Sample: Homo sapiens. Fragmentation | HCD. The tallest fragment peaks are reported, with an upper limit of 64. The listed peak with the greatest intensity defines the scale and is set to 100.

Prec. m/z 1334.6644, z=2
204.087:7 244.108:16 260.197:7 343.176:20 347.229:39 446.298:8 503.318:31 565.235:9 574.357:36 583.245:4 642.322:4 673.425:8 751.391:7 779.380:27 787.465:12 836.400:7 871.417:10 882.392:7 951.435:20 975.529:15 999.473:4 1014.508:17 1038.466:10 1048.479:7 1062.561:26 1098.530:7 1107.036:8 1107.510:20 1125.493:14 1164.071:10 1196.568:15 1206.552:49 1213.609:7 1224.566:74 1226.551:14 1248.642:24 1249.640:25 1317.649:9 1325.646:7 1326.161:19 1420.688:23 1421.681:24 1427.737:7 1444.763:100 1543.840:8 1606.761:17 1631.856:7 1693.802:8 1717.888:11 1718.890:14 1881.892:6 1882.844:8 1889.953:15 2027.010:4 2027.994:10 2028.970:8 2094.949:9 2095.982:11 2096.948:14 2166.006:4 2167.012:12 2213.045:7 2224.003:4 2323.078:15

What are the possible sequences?
GWVLGEHGDSSVPVWSGMNVAGVSLK [confident, 99%]

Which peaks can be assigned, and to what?
y2 260.20, y3 347.23, y4 446.30, y5 503.32, y6 574.36, y7 673.43, y8 787.47, y10 975.53, y11 1062.56, y12 1248.64, y14 1444.76, y15 1543.84, y17 1717.89, y19 1889.95, y20 2027.01, y22 2213.05, y22²⁺ 1107.04, b2 244.11, b3 343.18, b6 642.32, b7 779.38, b8 836.40, b9 951.44, b10 1038.47, b11 1125.49, b12 1224.57, b14 1420.69, b15 1606.76, b16 1693.80, b20 2094.95, b21 2166.01, y14-NH3 1427.74, y22-NH3²⁺ 1098.53, b12-H2O 1206.55, b24-NH3²⁺ 1196.57, a7 751.39, parent-H2O²⁺ 1325.65, parent-NH3²⁺ 1326.16, y12+i 1249.64, b14+i 1421.68, y17+i 1718.89

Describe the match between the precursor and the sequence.
Taking 1334.6630 as the calculated m/z, the error equals +1.0 ppm.

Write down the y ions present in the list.
y2, y3, y4, y5, y6, y7, y8, y10, y11, y12, y14, y15, y17, y19, y20 and y22.

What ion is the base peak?
Identity of m/z 1444.763: y14 - the last 14 residues (PVWSGMNVAGVSLK), charge 1+.